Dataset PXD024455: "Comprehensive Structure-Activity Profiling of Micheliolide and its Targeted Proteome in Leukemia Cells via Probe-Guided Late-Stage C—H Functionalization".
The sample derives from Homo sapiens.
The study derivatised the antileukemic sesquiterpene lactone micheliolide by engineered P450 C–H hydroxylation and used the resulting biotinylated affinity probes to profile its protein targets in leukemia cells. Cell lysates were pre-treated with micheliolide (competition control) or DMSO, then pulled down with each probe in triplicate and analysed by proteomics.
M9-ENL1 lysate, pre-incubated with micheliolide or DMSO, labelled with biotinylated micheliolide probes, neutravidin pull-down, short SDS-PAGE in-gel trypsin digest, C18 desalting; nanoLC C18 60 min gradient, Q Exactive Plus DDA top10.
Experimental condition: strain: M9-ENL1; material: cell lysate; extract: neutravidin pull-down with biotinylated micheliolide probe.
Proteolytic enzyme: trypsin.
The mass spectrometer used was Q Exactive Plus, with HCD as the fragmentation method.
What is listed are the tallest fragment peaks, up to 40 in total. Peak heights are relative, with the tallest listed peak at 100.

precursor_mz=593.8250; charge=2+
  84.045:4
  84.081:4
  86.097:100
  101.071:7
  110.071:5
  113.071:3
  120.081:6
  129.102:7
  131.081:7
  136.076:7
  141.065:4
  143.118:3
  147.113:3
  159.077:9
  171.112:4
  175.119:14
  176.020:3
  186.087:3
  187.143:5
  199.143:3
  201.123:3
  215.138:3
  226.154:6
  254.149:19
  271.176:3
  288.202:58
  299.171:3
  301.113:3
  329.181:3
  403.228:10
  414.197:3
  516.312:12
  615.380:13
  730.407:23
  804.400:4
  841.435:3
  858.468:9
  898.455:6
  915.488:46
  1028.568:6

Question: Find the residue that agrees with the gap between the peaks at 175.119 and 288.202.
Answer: Difference 113.083, in line with leucine or isoleucine (L/I) (residue mass 113.084).

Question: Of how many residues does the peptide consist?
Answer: The peptide has 11 residues.

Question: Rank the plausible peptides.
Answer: ITGVNGEIDIR (prob. 99%)

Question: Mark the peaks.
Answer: 86.097: imm L/I; 288.202: y2; 915.488: y8; 254.149: b3-H2O; 175.119: y1; 516.312: y4; 403.228: y3; 159.077: internal TG; 131.081: internal TG-CO; 898.455: y8-NH3; 187.143: a2; 84.045: imm E-H2O; 141.065: internal TG-H2O; 301.113: internal NGE; 414.197: internal NGEI; 271.176: y2-NH3; 215.138: b2

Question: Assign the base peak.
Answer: The annotation at m/z 86.097 is imm L/I, which stands for the immonium ion of leucine or isoleucine.

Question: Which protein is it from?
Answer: Bridge-like lipid transfer protein family member 3B (BLTP3B, A0JNW5), residues 1197 to 1207.